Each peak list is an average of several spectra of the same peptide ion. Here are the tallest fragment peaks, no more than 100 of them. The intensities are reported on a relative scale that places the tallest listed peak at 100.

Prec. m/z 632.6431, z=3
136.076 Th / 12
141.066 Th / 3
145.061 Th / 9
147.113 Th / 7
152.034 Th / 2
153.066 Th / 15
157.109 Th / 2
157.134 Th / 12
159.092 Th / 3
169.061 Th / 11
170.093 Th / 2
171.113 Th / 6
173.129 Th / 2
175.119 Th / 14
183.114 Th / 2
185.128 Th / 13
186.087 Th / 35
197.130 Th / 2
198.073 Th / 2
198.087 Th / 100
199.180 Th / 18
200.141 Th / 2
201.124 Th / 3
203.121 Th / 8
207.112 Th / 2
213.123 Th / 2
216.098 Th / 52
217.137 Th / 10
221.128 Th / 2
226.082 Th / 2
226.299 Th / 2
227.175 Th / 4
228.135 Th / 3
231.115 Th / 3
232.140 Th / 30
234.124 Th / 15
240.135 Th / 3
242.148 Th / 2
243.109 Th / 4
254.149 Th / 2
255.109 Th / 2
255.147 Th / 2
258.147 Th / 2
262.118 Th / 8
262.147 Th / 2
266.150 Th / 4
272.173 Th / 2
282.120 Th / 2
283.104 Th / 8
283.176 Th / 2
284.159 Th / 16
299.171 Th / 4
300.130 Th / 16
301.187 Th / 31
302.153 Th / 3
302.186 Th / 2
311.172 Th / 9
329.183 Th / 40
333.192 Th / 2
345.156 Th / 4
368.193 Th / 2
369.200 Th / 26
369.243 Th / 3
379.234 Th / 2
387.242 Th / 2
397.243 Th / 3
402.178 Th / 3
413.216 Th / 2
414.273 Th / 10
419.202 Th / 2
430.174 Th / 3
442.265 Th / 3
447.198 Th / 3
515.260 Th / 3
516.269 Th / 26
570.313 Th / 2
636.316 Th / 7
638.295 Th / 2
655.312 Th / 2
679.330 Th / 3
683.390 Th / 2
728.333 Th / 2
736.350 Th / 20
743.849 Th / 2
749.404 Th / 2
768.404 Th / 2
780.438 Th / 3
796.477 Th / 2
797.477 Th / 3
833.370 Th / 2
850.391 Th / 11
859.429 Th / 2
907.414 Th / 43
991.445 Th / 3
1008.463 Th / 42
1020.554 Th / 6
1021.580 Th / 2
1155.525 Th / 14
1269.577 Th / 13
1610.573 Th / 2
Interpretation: GSALIGQNFTGNGYFHGR
ID confidence: 99%
Modifications: none
Elemental formula: C84H122N26O25
Monoisotopic mass: 1894.9074 Da
Intensity explained: 75%
Bonds covered: 15 of 17
From protein: Potassium-transporting ATPase KdpC subunit (kdpC, P03961)
Protein's organism: Escherichia coli
Residues whose order the peaks leave open: G1-S2, G6-Q7
Peak assignments: {"175.119": "y1", "232.140": "y2", "369.200": "y3", "516.269": "y4", "679.330": "y5", "736.350": "y6", "850.391": "y7", "907.414": "y8", "1008.463": "y9", "1155.525": "y10", "1269.577": "y11", "145.061": "b2", "216.098": "b3", "329.183": "b4", "442.265": "b5", "157.109": "y1-H2O", "833.370": "y7-NH3", "991.445": "y9-NH3", "198.087": "b3-H2O", "311.172": "b4-H2O", "301.187": "a4", "414.273": "a5", "157.134": "int(AL-CO)", "171.113": "int(IG)", "185.128": "int(AL)", "186.087": "int(GQ)", "199.180": "int(LI-CO)", "227.175": "int(LI)", "234.124": "int(NF-CO)", "243.109": "int(QN)", "262.118": "int(NF)", "299.171": "int(IGQ)", "300.130": "int(GQN)", "413.216": "int(IGQN)", "447.198": "int(GQNF)", "136.076": "imm(Y)", "302.186": "a4 isotope"}

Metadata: The sample was obtained from Escherichia coli. The experiment used HCD for fragmentation.